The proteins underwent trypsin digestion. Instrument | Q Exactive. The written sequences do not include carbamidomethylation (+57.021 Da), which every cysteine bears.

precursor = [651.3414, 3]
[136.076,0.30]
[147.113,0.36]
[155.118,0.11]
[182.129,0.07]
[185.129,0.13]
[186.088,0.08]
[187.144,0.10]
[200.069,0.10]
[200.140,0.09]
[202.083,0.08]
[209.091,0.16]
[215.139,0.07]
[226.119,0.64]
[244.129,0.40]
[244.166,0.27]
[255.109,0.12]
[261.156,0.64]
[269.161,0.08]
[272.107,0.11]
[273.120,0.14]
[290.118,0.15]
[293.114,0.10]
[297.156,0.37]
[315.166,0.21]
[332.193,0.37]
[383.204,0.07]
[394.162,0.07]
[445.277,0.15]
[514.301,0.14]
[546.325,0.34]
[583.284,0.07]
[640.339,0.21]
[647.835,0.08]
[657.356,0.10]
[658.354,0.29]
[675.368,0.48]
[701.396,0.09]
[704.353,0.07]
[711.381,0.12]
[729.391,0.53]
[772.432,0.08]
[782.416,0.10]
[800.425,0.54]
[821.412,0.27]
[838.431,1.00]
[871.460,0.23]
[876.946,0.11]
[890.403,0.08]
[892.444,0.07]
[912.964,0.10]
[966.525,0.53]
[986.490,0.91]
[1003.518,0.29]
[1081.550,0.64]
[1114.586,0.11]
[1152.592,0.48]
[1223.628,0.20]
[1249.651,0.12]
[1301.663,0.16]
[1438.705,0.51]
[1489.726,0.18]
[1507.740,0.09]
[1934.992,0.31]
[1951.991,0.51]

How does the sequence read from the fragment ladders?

The neutral mass is 1951.002 Da for the 3+ precursor at m/z 651.3414.

y ladder, starting at 19.018 for water plus a proton, read from the C-terminus:
y1 147.113: +128.095 = K
y2 261.156: +114.043 = N
y3 332.193: +71.037 = A
y4 445.277: +113.084 = L/I
y5 546.325: +101.048 = T
y6 675.368: +129.043 = E
y7 838.431: +163.063 = Y
y8 966.525: +128.094 = K
y9 1081.550: +115.025 = D
y10 1152.592: +71.042 = A
y11 1223.628: +71.036 = A
Subtract the last y ion from the whole peptide (MH+): 728.38 = a stretch that the mass alone does not identify

b-ion ladder, read starting at the N-terminus, from a single proton (1.007):
b2 200.140: +199.133 = a gap (could be A + K, in either order)
b? 514.301: +314.161 = a gap (could be K + W, in either order)
b? 658.354: +144.053 = a gap (could be G + S, in either order)
b? 729.391: +71.037 = A
b? 800.425: +71.034 = A
b? 871.460: +71.035 = A
b? 986.490: +115.030 = D
b? 1114.586: +128.096 = K
b? 1507.740: +393.154 = a stretch that the mass alone does not identify

So far the sequence reads [gap 199.133][gap 314.161][gap 144.053]AAADKYETLANK, with masses in place of the unread parts. L stands for leucine or isoleucine, which have the same mass.

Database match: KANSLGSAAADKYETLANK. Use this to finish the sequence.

199.133 = KA (calculated 199.132)
314.161 = NSL (calculated 314.159)
144.053 = GS (calculated 144.053)
The peptide's calculated mass is 1951.001 Da.

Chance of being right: 99%
Matched peaks: 838.431 (y7); 986.490 (b11); 1081.550 (y9); 261.156 (y2); 800.425 (b9); 966.525 (y8); 729.391 (b8); 675.368 (y6); 1152.592 (y10); 244.129 (y2-NH3); 297.156 (b3-NH3); 332.193 (y3); 147.113 (y1); 546.325 (y5); 136.076 (immonium Y); 658.354 (b7); 821.412 (y7-NH3); 871.460 (b10); 315.166 (y3-NH3); 640.339 (b7-H2O); 1223.628 (y11); 1489.726 (b15-H2O); 445.277 (y4); 514.301 (b5); 273.120 (int(ANS)); 185.129 (int(LA)); 711.381 (b8-H2O); 255.109 (int(ANS-H2O)); 1114.586 (b12); 876.946 (y17++); 293.114 (int(YE)); 782.416 (b9-H2O); 657.356 (y6-H2O); 187.144 (int(TL-CO)); 200.140 (b2); 1507.740 (b15); 701.396 (a8); 186.088 (int(AN)); 772.432 (a9); 202.083 (int(NS)); 647.835 (y12++); 182.129 (b2-H2O); 215.139 (int(TL)); 383.204 (b4-H2O); 394.162 (int(YET))